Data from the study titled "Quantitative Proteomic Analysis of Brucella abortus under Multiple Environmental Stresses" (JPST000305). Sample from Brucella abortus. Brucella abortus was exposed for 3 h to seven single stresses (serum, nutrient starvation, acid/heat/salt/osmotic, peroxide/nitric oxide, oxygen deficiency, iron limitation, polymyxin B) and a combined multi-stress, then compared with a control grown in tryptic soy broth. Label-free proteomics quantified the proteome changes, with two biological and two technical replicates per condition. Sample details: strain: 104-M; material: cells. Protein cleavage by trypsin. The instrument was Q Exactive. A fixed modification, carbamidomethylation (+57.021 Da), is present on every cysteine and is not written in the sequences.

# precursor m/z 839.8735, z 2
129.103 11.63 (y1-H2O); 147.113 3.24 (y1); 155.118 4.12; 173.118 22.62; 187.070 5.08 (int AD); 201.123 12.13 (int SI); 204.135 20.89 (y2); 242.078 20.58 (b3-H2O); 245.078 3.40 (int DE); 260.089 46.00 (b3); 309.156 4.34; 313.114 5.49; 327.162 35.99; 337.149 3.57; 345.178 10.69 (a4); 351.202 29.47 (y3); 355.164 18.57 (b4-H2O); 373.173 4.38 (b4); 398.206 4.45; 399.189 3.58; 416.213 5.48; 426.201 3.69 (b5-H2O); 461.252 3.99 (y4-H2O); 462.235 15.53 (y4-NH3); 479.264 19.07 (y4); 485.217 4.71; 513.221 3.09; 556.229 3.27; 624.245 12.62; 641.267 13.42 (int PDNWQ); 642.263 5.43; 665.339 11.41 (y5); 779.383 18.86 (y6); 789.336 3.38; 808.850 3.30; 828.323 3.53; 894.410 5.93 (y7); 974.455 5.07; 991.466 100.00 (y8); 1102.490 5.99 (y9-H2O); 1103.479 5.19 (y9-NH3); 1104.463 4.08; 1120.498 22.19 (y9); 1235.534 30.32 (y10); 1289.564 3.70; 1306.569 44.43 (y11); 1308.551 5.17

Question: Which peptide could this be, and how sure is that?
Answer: GDSIADEPDNWQFGK (99%)

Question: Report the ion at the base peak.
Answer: Assignment for m/z 991.466: y8, i.e. the last 8 residues (PDNWQFGK), charge 1+.

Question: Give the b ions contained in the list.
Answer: b3 and b4.